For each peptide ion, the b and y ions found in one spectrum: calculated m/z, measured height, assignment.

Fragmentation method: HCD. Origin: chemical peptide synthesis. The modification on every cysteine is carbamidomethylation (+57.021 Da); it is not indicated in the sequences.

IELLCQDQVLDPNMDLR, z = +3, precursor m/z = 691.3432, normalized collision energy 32
peak_mz 175.119, abundance 558, id y(1) / peak_mz 243.134, abundance 374, id b(2) / peak_mz 288.203, abundance 397, id y(2) / peak_mz 356.218, abundance 271, id b(3)
peak_mz 373.187, abundance 557, id y(6) 2+ / peak_mz 403.230, abundance 69, id y(3) / peak_mz 430.700, abundance 24, id y(7) 2+ / peak_mz 534.270, abundance 25, id y(4)
peak_mz 629.333, abundance 16, id b(5) / peak_mz 648.313, abundance 121, id y(5) / peak_mz 658.319, abundance 17, id y(11) 2+ / peak_mz 722.348, abundance 28, id y(12) 2+
peak_mz 745.366, abundance 1000, id y(6) / peak_mz 757.391, abundance 56, id b(6) / peak_mz 860.393, abundance 266, id y(7) / peak_mz 872.418, abundance 27, id b(7)
peak_mz 973.477, abundance 202, id y(8) / peak_mz 1099.545, abundance 37, id b(9) / peak_mz 1212.629, abundance 7, id b(10) / peak_mz 1443.690, abundance 18, id y(12)

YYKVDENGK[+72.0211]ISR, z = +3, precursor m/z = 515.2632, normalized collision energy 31
peak_mz 175.119, abundance 369, id y(1) / peak_mz 188.121, abundance 53, id y(3) 2+ / peak_mz 262.151, abundance 612, id y(2) / peak_mz 288.179, abundance 76, id y(4) 2+
peak_mz 316.690, abundance 24, id y(5) 2+ / peak_mz 327.134, abundance 88, id b(2) / peak_mz 375.235, abundance 1000, id y(3) / peak_mz 455.229, abundance 21, id b(3)
peak_mz 456.709, abundance 10, id b(7) 2+ / peak_mz 554.297, abundance 48, id b(4) / peak_mz 575.351, abundance 199, id y(4) / peak_mz 585.277, abundance 3, id b(9) 2+
peak_mz 609.328, abundance 146, id y(10) 2+ / peak_mz 632.373, abundance 435, id y(5) / peak_mz 669.324, abundance 106, id b(5) / peak_mz 690.859, abundance 137, id y(11) 2+
peak_mz 746.416, abundance 106, id y(6) / peak_mz 798.367, abundance 50, id b(6) / peak_mz 875.458, abundance 69, id y(7) / peak_mz 912.410, abundance 10, id b(7)
peak_mz 969.431, abundance 206, id b(8) / peak_mz 990.485, abundance 97, id y(8) / peak_mz 1089.553, abundance 79, id y(9)

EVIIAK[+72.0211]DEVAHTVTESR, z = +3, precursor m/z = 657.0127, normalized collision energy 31
peak_mz 175.119, abundance 372, id y(1) / peak_mz 229.118, abundance 1000, id b(2) / peak_mz 262.151, abundance 443, id y(2) / peak_mz 342.202, abundance 271, id b(3)
peak_mz 391.194, abundance 60, id y(3) / peak_mz 450.730, abundance 42, id y(8) 2+ / peak_mz 492.241, abundance 222, id y(4) / peak_mz 500.265, abundance 349, id y(9) 2+
peak_mz 535.292, abundance 55, id b(9) 2+ / peak_mz 564.786, abundance 30, id y(10) 2+ / peak_mz 570.811, abundance 10, id b(10) 2+ / peak_mz 591.310, abundance 129, id y(5)
peak_mz 622.299, abundance 280, id y(11) 2+ / peak_mz 692.357, abundance 262, id y(6) / peak_mz 722.357, abundance 797, id y(12) 2+ / peak_mz 757.876, abundance 912, id y(13) 2+
peak_mz 814.418, abundance 891, id y(14) 2+ / peak_mz 829.416, abundance 500, id y(7) / peak_mz 870.960, abundance 287, id y(15) 2+ / peak_mz 900.453, abundance 230, id y(8)
peak_mz 999.522, abundance 137, id y(9) / peak_mz 1128.564, abundance 72, id y(10) / peak_mz 1243.591, abundance 169, id y(11) / peak_mz 1443.707, abundance 11, id y(12)
peak_mz 1514.745, abundance 43, id y(13)

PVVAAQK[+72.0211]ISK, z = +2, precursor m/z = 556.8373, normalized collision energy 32
peak_mz 147.113, abundance 763, id y(1) / peak_mz 197.128, abundance 1000, id b(2) / peak_mz 234.145, abundance 102, id y(2) / peak_mz 296.197, abundance 286, id b(3)
peak_mz 347.229, abundance 82, id y(3) / peak_mz 367.234, abundance 88, id b(4) / peak_mz 438.271, abundance 17, id b(5) / peak_mz 746.441, abundance 87, id y(6)
peak_mz 817.478, abundance 383, id y(7) / peak_mz 879.530, abundance 15, id b(8) / peak_mz 916.546, abundance 343, id y(8) / peak_mz 1015.615, abundance 138, id y(9)

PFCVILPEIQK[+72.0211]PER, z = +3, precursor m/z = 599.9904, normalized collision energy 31
peak_mz 175.119, abundance 701, id y(1) / peak_mz 245.128, abundance 244, id b(2) / peak_mz 304.162, abundance 58, id y(2) / peak_mz 365.198, abundance 55, id y(5) 2+
peak_mz 401.214, abundance 926, id y(3) / peak_mz 421.740, abundance 121, id y(6) 2+ / peak_mz 534.788, abundance 394, id y(8) 2+ / peak_mz 601.330, abundance 775, id y(4)
peak_mz 729.389, abundance 889, id y(5) / peak_mz 842.473, abundance 643, id y(6) / peak_mz 971.516, abundance 303, id y(7) / peak_mz 1068.568, abundance 1000, id y(8)

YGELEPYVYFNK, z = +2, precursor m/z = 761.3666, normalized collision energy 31
peak_mz 147.113, abundance 423, id y(1) / peak_mz 221.092, abundance 611, id b(2) / peak_mz 261.156, abundance 418, id y(2) / peak_mz 350.135, abundance 771, id b(3)
peak_mz 408.224, abundance 350, id y(3) / peak_mz 463.219, abundance 94, id b(4) / peak_mz 465.740, abundance 128, id y(7) 2+ / peak_mz 571.287, abundance 568, id y(4)
peak_mz 586.803, abundance 37, id y(9) 2+ / peak_mz 592.261, abundance 125, id b(5) / peak_mz 670.356, abundance 269, id y(5) / peak_mz 833.419, abundance 78, id y(6)
peak_mz 930.472, abundance 1000, id y(7) / peak_mz 951.446, abundance 15, id b(8) / peak_mz 1059.515, abundance 241, id y(8) / peak_mz 1172.599, abundance 155, id y(9)
peak_mz 1301.641, abundance 33, id y(10) / peak_mz 1358.663, abundance 56, id y(11)

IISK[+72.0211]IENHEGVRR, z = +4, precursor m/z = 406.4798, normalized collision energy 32
peak_mz 111.078, abundance 16, id y(2) 3+ / peak_mz 166.114, abundance 1, id y(2) 2+ / peak_mz 175.119, abundance 378, id y(1) / peak_mz 215.648, abundance 2, id y(3) 2+
peak_mz 227.175, abundance 1000, id b(2) / peak_mz 244.159, abundance 36, id y(4) 2+ / peak_mz 308.680, abundance 7, id y(5) 2+ / peak_mz 314.207, abundance 27, id b(3)
peak_mz 370.532, abundance 3, id y(9) 3+ / peak_mz 377.209, abundance 64, id y(6) 2+ / peak_mz 434.231, abundance 63, id y(7) 2+ / peak_mz 437.237, abundance 71, id y(10) 3+
peak_mz 466.248, abundance 126, id y(11) 3+ / peak_mz 487.310, abundance 18, id y(4) / peak_mz 498.752, abundance 169, id y(8) 2+ / peak_mz 503.943, abundance 10, id y(12) 3+
peak_mz 504.280, abundance 151, id b(8) 2+ / peak_mz 555.294, abundance 525, id y(9) 2+ / peak_mz 597.312, abundance 7, id b(10) 2+ / peak_mz 616.353, abundance 15, id y(5)
peak_mz 627.408, abundance 1, id b(5) / peak_mz 646.846, abundance 9, id b(11) 2+ / peak_mz 655.352, abundance 74, id y(10) 2+ / peak_mz 698.868, abundance 94, id y(11) 2+
peak_mz 753.411, abundance 1, id y(6) / peak_mz 867.454, abundance 4, id y(7)

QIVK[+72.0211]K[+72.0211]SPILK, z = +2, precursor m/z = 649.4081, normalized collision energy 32
peak_mz 147.113, abundance 1000, id y(1) / peak_mz 242.150, abundance 517, id b(2) / peak_mz 260.197, abundance 534, id y(2) / peak_mz 341.218, abundance 201, id b(3)
peak_mz 371.229, abundance 93, id b(5) 2+ / peak_mz 373.281, abundance 30, id y(3) / peak_mz 470.334, abundance 220, id y(4) / peak_mz 479.303, abundance 442, id y(7) 2+
peak_mz 528.837, abundance 321, id y(8) 2+ / peak_mz 541.334, abundance 132, id b(4) / peak_mz 557.366, abundance 480, id y(5) / peak_mz 741.451, abundance 7, id b(5)
peak_mz 757.482, abundance 938, id y(6) / peak_mz 925.535, abundance 77, id b(7) / peak_mz 957.598, abundance 513, id y(7) / peak_mz 1056.666, abundance 698, id y(8)
peak_mz 1169.750, abundance 54, id y(9)

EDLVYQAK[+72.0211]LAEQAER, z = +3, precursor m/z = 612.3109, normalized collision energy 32
peak_mz 175.119, abundance 397, id y(1) / peak_mz 245.077, abundance 254, id b(2) / peak_mz 252.132, abundance 11, id y(4) 2+ / peak_mz 304.162, abundance 91, id y(2)
peak_mz 316.654, abundance 7, id y(5) 2+ / peak_mz 352.172, abundance 33, id y(6) 2+ / peak_mz 358.161, abundance 376, id b(3) / peak_mz 375.199, abundance 219, id y(3)
peak_mz 408.714, abundance 15, id y(7) 2+ / peak_mz 457.229, abundance 238, id b(4) / peak_mz 503.257, abundance 416, id y(4) / peak_mz 508.772, abundance 21, id y(8) 2+
peak_mz 510.256, abundance 26, id b(8) 2+ / peak_mz 608.320, abundance 5, id y(10) 2+ / peak_mz 620.293, abundance 101, id b(5) / peak_mz 632.300, abundance 550, id y(5)
peak_mz 703.337, abundance 1000, id y(6) / peak_mz 748.351, abundance 86, id b(6) / peak_mz 766.386, abundance 2, id b(13) 2+ / peak_mz 795.928, abundance 14, id y(13) 2+
peak_mz 816.421, abundance 982, id y(7) / peak_mz 819.388, abundance 82, id b(7) / peak_mz 853.441, abundance 7, id y(14) 2+ / peak_mz 1016.537, abundance 194, id y(8)
peak_mz 1019.504, abundance 43, id b(8) / peak_mz 1087.574, abundance 207, id y(9) / peak_mz 1215.633, abundance 29, id y(10) / peak_mz 1378.696, abundance 27, id y(11)

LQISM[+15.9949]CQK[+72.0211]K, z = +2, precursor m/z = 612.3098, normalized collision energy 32
peak_mz 147.113, abundance 241, id y(1) / peak_mz 242.150, abundance 1000, id b(2) / peak_mz 347.229, abundance 201, id y(2) / peak_mz 355.234, abundance 69, id b(3)
peak_mz 442.266, abundance 18, id b(4) / peak_mz 475.287, abundance 83, id y(3) / peak_mz 589.301, abundance 17, id b(5) / peak_mz 635.318, abundance 7, id y(4)
peak_mz 782.354, abundance 7, id y(5) / peak_mz 1077.507, abundance 6, id b(8)

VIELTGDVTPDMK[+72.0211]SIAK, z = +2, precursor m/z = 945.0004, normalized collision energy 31
peak_mz 147.113, abundance 248, id y(1) / peak_mz 213.160, abundance 1000, id b(2) / peak_mz 218.150, abundance 168, id y(2) / peak_mz 331.234, abundance 68, id y(3)
peak_mz 342.202, abundance 868, id b(3) / peak_mz 418.266, abundance 223, id y(4) / peak_mz 455.286, abundance 136, id b(4) / peak_mz 481.255, abundance 78, id y(8) 2+
peak_mz 531.779, abundance 5, id y(9) 2+ / peak_mz 556.334, abundance 50, id b(5) / peak_mz 613.356, abundance 4, id b(6) / peak_mz 618.382, abundance 171, id y(5)
peak_mz 638.826, abundance 24, id y(11) 2+ / peak_mz 667.337, abundance 52, id y(12) 2+ / peak_mz 728.383, abundance 70, id b(7) / peak_mz 749.423, abundance 163, id y(6)
peak_mz 774.403, abundance 30, id y(14) 2+ / peak_mz 779.887, abundance 5, id b(14) 2+ / peak_mz 864.450, abundance 79, id y(7) / peak_mz 895.466, abundance 9, id y(16) 2+
peak_mz 928.499, abundance 199, id b(9) / peak_mz 961.502, abundance 828, id y(8) / peak_mz 1062.550, abundance 693, id y(9) / peak_mz 1140.578, abundance 11, id b(11)
peak_mz 1161.618, abundance 162, id y(10) / peak_mz 1276.645, abundance 165, id y(11) / peak_mz 1333.667, abundance 527, id y(12) / peak_mz 1434.714, abundance 413, id y(13)
peak_mz 1547.799, abundance 67, id y(14)

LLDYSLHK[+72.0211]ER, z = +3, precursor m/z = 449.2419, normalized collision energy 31
peak_mz 175.119, abundance 242, id y(1) / peak_mz 227.175, abundance 416, id b(2) / peak_mz 304.162, abundance 115, id y(2) / peak_mz 321.172, abundance 292, id y(4) 2+
peak_mz 342.202, abundance 23, id b(3) / peak_mz 377.714, abundance 121, id y(5) 2+ / peak_mz 421.230, abundance 305, id y(6) 2+ / peak_mz 421.724, abundance 196, id b(7) 2+
peak_mz 502.762, abundance 566, id y(7) 2+ / peak_mz 504.278, abundance 289, id y(3) / peak_mz 560.275, abundance 1000, id y(8) 2+ / peak_mz 586.303, abundance 5, id b(9) 2+
peak_mz 592.298, abundance 2, id b(5) / peak_mz 616.817, abundance 363, id y(9) 2+ / peak_mz 641.337, abundance 556, id y(4) / peak_mz 754.421, abundance 198, id y(5)
peak_mz 841.453, abundance 367, id y(6) / peak_mz 842.441, abundance 154, id b(7) / peak_mz 1004.516, abundance 53, id y(7) / peak_mz 1119.543, abundance 34, id y(8)

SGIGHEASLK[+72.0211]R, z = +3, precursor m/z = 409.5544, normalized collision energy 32
peak_mz 145.061, abundance 305, id b(2) / peak_mz 175.119, abundance 1000, id y(1) / peak_mz 226.616, abundance 6, id b(5) 2+ / peak_mz 244.663, abundance 12, id y(3) 2+
peak_mz 258.145, abundance 76, id b(3) / peak_mz 315.166, abundance 31, id b(4) / peak_mz 370.172, abundance 9, id b(8) 2+ / peak_mz 375.235, abundance 232, id y(2)
peak_mz 452.225, abundance 45, id b(5) / peak_mz 456.749, abundance 206, id y(7) 2+ / peak_mz 485.259, abundance 467, id y(8) 2+ / peak_mz 488.319, abundance 143, id y(3)
peak_mz 541.801, abundance 193, id y(9) 2+ / peak_mz 570.312, abundance 322, id y(10) 2+ / peak_mz 575.351, abundance 218, id y(4) / peak_mz 581.268, abundance 12, id b(6)
peak_mz 646.388, abundance 175, id y(5) / peak_mz 652.305, abundance 15, id b(7) / peak_mz 775.431, abundance 269, id y(6) / peak_mz 912.490, abundance 15, id y(7)
peak_mz 969.511, abundance 38, id y(8)

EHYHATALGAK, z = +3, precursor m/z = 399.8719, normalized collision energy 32
peak_mz 138.089, abundance 19, id y(3) 2+ / peak_mz 147.113, abundance 1000, id y(1) / peak_mz 194.631, abundance 51, id y(4) 2+ / peak_mz 218.150, abundance 235, id y(2)
peak_mz 230.150, abundance 14, id y(5) 2+ / peak_mz 267.109, abundance 173, id b(2) / peak_mz 275.171, abundance 722, id y(3) / peak_mz 280.674, abundance 12, id y(6) 2+
peak_mz 284.119, abundance 317, id b(4) 2+ / peak_mz 319.638, abundance 111, id b(5) 2+ / peak_mz 370.162, abundance 92, id b(6) 2+ / peak_mz 384.722, abundance 164, id y(8) 2+
peak_mz 388.255, abundance 429, id y(4) / peak_mz 405.680, abundance 122, id b(7) 2+ / peak_mz 430.172, abundance 218, id b(3) / peak_mz 459.293, abundance 553, id y(5)
peak_mz 462.222, abundance 9, id b(8) 2+ / peak_mz 466.253, abundance 186, id y(9) 2+ / peak_mz 490.733, abundance 36, id b(9) 2+ / peak_mz 526.251, abundance 58, id b(10) 2+
peak_mz 534.783, abundance 129, id y(10) 2+ / peak_mz 560.340, abundance 470, id y(6) / peak_mz 567.231, abundance 143, id b(4) / peak_mz 631.377, abundance 343, id y(7)
peak_mz 638.268, abundance 44, id b(5) / peak_mz 739.316, abundance 16, id b(6) / peak_mz 768.436, abundance 58, id y(8) / peak_mz 810.353, abundance 104, id b(7)
peak_mz 931.500, abundance 10, id y(9) / peak_mz 980.458, abundance 27, id b(9)